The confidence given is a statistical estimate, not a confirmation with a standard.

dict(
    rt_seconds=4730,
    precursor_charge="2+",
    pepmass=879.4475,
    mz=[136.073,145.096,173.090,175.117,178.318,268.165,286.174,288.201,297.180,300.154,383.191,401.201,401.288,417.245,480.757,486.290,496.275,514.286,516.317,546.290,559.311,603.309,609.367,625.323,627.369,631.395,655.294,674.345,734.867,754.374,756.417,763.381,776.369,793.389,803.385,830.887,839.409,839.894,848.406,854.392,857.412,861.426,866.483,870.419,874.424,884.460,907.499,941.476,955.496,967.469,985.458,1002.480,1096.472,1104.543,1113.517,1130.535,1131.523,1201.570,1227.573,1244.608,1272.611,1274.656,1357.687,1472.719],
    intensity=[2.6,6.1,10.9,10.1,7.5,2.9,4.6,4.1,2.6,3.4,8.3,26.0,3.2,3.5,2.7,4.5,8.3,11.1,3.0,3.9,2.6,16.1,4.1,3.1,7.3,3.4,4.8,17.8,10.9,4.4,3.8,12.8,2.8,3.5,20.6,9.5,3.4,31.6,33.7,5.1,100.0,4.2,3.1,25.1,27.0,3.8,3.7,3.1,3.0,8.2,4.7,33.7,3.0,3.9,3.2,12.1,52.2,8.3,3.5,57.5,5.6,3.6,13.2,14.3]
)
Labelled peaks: {"y11": 1244.61, "y10": 1131.52, "y9": 1002.48, "y8": 874.42, "b4": 401.20, "y7": 803.39, "y6": 674.35, "y5": 603.31, "y13": 1472.72, "y12": 1357.69, "b5": 514.29, "b2": 173.09, "y1": 175.12, "b4-H2O": 383.19, "b5-H2O": 496.28, "b6": 627.37, "a2": 145.10, "y9-NH3": 985.46, "b3": 286.17, "a5": 486.29, "y4": 546.29, "b7": 756.42, "b8": 884.46, "y11-NH3": 1227.57, "y3": 417.25, "ALD internal": 300.15, "y10-H2O": 1113.52, "b9": 955.50, "b3-H2O": 268.17}
Leading candidate: TALDILEQAEAGEIER (prob. 0.99)
Chemical formula: C74H124N20O29
Calculated monoisotopic mass: 1756.8843 Da
Precursor mass error: -2.2 ppm
Matched intensity: 53%
Bonds covered: 13 of 15
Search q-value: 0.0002
Organism: Rhodotorula toruloides
Observed mass: 1756.880 Da

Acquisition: The study's record names Yarrowia lipolytica and Rhodotorula toruloides. Recorded for this sample: strain: IFO0880; material: cells; method: label-free data-dependent acquisition, Orbitrap Fusion Lumos. The peptides result from digestion with trypsin. Spectra were acquired by HCD fragmentation.